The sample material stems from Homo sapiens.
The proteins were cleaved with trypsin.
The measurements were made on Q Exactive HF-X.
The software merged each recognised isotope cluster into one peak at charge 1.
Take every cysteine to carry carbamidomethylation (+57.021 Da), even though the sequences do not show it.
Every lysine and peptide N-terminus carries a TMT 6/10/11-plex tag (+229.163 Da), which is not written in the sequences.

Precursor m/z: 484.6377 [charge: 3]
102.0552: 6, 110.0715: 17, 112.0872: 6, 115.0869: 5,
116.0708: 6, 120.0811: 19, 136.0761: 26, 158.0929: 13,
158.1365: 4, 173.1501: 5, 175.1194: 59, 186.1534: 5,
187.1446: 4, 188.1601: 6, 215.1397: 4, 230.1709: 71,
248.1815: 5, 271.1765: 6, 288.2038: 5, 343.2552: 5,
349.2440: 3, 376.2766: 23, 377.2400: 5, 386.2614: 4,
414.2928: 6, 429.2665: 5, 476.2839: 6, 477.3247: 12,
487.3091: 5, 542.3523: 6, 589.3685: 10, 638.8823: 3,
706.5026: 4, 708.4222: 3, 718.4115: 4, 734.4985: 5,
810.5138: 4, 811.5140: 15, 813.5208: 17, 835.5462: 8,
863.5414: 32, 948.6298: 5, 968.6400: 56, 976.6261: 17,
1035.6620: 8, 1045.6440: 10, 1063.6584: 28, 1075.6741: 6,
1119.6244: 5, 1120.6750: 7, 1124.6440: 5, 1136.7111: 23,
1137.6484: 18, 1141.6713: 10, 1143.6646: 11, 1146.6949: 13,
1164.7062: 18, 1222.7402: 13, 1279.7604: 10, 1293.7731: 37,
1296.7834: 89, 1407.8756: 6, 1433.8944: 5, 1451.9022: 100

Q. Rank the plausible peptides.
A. FKELSTLR (prob. 99%)

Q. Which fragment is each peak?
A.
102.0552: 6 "E immonium", 110.0715: 17 "?", 112.0872: 6 "R-NH3 immonium", 115.0869: 5 "?",
116.0708: 6 "?", 120.0811: 19 "F immonium", 136.0761: 26 "?", 158.0929: 13 "y1-NH3",
158.1365: 4 "?", 173.1501: 5 "?", 175.1194: 59 "y1", 186.1534: 5 "?",
187.1446: 4 "?", 188.1601: 6 "?", 215.1397: 4 "?", 230.1709: 71 "intact tag",
248.1815: 5 "?", 271.1765: 6 "y2-NH3", 288.2038: 5 "y2", 343.2552: 5 "?",
349.2440: 3 "a1", 376.2766: 23 "?", 377.2400: 5 "b1", 386.2614: 4 "?",
414.2928: 6 "?", 429.2665: 5 "?", 476.2839: 6 "y4", 477.3247: 12 "?",
487.3091: 5 "?", 542.3523: 6 "?", 589.3685: 10 "y5", 638.8823: 3 "?",
706.5026: 4 "a2", 708.4222: 3 "?", 718.4115: 4 "y6", 734.4985: 5 "b2",
810.5138: 4 "?", 811.5140: 15 "?", 813.5208: 17 "?", 835.5462: 8 "a3",
863.5414: 32 "b3", 948.6298: 5 "a4", 968.6400: 56 "?", 976.6261: 17 "b4",
1035.6620: 8 "a5", 1045.6440: 10 "b5-H2O", 1063.6584: 28 "b5", 1075.6741: 6 "y7",
1119.6244: 5 "?", 1120.6750: 7 "?", 1124.6440: 5 "?", 1136.7111: 23 "a6",
1137.6484: 18 "?", 1141.6713: 10 "?", 1143.6646: 11 "?", 1146.6949: 13 "b6-H2O",
1164.7062: 18 "b6", 1222.7402: 13 "?", 1279.7604: 10 "?", 1293.7731: 37 "?",
1296.7834: 89 "?", 1407.8756: 6 "?", 1433.8944: 5 "?", 1451.9022: 100 "p"

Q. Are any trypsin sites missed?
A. The sequence shows 1: after K2.

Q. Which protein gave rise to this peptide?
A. Spectrin alpha chain, non-erythrocytic 1 (SPTAN1, Q13813), residues 29 to 36.

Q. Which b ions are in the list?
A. b1, b2, b3, b4, b5 and b6.

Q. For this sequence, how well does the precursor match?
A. m/z calculated: 484.6377. Resulting error: -0.1 ppm.